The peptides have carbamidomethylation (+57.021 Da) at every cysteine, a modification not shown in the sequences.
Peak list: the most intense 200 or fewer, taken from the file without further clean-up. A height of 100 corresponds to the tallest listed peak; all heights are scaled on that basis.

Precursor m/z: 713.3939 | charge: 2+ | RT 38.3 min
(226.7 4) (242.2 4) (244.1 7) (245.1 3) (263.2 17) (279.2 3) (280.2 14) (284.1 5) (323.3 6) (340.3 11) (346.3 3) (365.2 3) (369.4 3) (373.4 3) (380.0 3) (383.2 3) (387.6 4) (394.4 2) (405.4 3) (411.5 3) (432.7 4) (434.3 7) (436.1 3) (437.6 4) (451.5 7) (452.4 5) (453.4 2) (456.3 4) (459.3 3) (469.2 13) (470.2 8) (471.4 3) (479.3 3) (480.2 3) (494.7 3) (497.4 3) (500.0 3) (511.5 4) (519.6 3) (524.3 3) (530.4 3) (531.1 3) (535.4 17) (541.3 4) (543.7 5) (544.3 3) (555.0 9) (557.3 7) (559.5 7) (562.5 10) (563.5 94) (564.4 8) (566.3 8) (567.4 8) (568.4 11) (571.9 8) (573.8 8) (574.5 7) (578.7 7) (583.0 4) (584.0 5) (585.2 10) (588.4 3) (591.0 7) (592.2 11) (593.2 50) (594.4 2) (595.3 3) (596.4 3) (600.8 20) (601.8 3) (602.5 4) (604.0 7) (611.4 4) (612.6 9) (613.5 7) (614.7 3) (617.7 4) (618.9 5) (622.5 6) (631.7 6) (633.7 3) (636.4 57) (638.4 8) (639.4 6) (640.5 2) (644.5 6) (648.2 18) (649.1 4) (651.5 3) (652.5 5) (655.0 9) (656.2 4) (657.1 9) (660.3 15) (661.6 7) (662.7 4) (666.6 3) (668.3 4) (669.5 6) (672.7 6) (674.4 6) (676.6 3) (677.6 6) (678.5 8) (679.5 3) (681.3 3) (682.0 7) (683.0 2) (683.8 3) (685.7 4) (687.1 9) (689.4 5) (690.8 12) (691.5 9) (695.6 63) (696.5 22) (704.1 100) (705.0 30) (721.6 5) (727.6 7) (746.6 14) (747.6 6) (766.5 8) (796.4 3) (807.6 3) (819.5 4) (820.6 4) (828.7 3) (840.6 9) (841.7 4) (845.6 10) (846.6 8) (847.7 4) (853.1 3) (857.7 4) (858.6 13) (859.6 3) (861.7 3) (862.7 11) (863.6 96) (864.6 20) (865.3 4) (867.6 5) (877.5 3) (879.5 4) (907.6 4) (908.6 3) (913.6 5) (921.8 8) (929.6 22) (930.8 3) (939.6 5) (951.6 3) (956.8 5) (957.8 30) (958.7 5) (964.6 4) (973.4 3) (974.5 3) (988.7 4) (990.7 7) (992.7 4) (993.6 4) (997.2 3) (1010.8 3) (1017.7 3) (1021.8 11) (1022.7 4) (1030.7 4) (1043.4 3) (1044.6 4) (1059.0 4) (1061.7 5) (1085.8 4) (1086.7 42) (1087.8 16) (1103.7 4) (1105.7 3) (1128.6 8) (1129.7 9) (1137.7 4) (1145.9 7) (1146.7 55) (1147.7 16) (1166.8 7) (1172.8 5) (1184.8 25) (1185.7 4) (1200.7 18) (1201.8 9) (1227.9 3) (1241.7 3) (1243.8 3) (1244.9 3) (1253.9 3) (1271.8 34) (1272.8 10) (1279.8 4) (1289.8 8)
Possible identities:
1) LR(+10.01)PGEPPTVENAK(+8.01) - 99%
Calculated mass: 1424.7742 Da
Matched intensity: 45%
Backbone bonds with an ion: 11 of 12
Source protein: DNA-directed RNA polymerase subunit beta (rpoB, A6QEJ4)
Species: Staphylococcus aureus
Precursor neutral mass: 1424.773 Da
Order not fixed by the main ion series: P3-G4
What each peak is: 263.2 -> b2-NH3; 280.2 -> b2; 340.3 -> y3; 434.3 -> b4; 469.2 -> y4; 535.4 -> a5; 563.5 -> b5; 564.4 -> b5 13C; 568.4 -> y5; 636.4 -> b12^2; 651.5 -> y6-H2O; 657.1 -> y12^2; 660.3 -> b6; 669.5 -> y6; 704.1 -> precursor-H2O^2; 766.5 -> y7; 840.6 -> b8-H2O; 841.7 -> b8-H2O 13C; 858.6 -> b8; 859.6 -> b8 13C; 863.6 -> y8; 864.6 -> y8 13C; 929.6 -> a9; 957.8 -> b9; 958.7 -> b9 13C; 1086.7 -> b10; 1087.8 -> b10 13C; 1128.6 -> y11-H2O; 1129.7 -> y11-NH3; 1146.7 -> y11; 1147.7 -> y11 13C; 1200.7 -> b11; 1201.8 -> b11 13C; 1271.8 -> b12; 1272.8 -> b12 13C

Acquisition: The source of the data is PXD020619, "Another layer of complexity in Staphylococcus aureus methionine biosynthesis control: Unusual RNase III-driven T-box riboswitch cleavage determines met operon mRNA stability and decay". The biological source of the sample is Staphylococcus aureus subsp. aureus str. Newman. Protease: trypsin. MS2 fragmentation method: CID. Expect fragment mass errors of up to 0.5 m/z.